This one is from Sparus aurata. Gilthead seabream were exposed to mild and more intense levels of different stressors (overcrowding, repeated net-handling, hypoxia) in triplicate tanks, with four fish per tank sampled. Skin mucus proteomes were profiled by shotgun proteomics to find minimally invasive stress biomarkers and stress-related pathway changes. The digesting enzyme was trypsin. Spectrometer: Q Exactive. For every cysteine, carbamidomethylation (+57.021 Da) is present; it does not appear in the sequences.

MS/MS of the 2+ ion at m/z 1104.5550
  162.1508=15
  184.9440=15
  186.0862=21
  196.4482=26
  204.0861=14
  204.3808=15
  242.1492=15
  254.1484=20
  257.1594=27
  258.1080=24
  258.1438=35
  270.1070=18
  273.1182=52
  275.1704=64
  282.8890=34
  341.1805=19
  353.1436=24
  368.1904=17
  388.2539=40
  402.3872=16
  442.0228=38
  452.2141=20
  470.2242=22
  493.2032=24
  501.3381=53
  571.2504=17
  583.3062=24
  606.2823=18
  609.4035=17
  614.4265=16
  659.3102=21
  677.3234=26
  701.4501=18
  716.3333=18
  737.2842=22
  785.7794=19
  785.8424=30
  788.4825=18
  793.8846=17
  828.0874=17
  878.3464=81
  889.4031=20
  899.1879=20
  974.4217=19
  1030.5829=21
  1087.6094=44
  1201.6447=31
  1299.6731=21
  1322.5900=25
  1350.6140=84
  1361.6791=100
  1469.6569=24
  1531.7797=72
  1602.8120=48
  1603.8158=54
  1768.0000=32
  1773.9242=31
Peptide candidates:
1) SGQYGLAGICNGGGGASSILIQK, probability 99%
Theoretical neutral mass: 2207.1005 Da | Matched intensity: 49% | Bond coverage: 14 of 22 | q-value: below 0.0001 | Protein: acetyl-CoA C-acetyltransferase (ACAT1, A0A671W9A2) | Location: 398-420 | Taxon: Sparus aurata | Residues whose order the peaks leave open: S1-Q3, Y4-G5, G8-I9, G13-A16, Q22-K23
Assignments:
275.17  y(2)
388.25  y(3)
501.34  y(4)
614.43  y(5)
701.45  y(6)
788.48  y(7)
1030.58  y(11)
1087.61  y(12)
1201.64  y(13)
1361.68  y(14)
1531.78  y(16)
1602.81  y(17)
273.12  b(3)
493.20  b(5)
606.28  b(6)
677.32  b(7)
257.16  y(2)-H2O
258.14  y(2)-NH3
659.31  b(7)-H2O
716.33  b(8)-H2O
186.09  GQ internal
242.15  IQ internal
1603.82  y(17) iso1